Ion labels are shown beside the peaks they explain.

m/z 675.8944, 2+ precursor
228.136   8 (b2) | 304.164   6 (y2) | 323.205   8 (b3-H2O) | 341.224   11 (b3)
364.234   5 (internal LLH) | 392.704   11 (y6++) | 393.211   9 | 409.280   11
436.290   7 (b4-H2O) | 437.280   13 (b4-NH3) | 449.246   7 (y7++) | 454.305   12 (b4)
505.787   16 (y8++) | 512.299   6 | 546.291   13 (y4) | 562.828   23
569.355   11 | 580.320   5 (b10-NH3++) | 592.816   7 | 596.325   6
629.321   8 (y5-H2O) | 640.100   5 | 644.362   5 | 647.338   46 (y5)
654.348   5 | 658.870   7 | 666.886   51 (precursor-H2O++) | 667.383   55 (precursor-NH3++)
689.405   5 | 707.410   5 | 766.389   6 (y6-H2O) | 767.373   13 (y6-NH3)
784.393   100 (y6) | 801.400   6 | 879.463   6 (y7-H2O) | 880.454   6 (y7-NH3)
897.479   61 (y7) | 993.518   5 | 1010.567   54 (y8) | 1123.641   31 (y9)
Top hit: QVILLHTELER
Probability: 99%
PTMs: none
Calculated mass: 1349.7667 Da
Explained intensity: 83%
Cleavages seen: 7 of 10
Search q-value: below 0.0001
Protein: Dephospho-CoA kinase domain-containing protein (DCAKD, Q8WVC6)
Protein's organism: Homo sapiens
Residues whose order the peaks leave open: Q1-V2, E8-L9, E10-R11

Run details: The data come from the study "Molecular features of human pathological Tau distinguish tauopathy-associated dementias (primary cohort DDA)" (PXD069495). Source organism: Homo sapiens. Conditions of this sample: material: cerebral cortex; clinical group: chronic traumatic encephalopathy; extract: sarkosyl-insoluble fraction. Digestion protease: trypsin. Instrument = timsTOF Pro.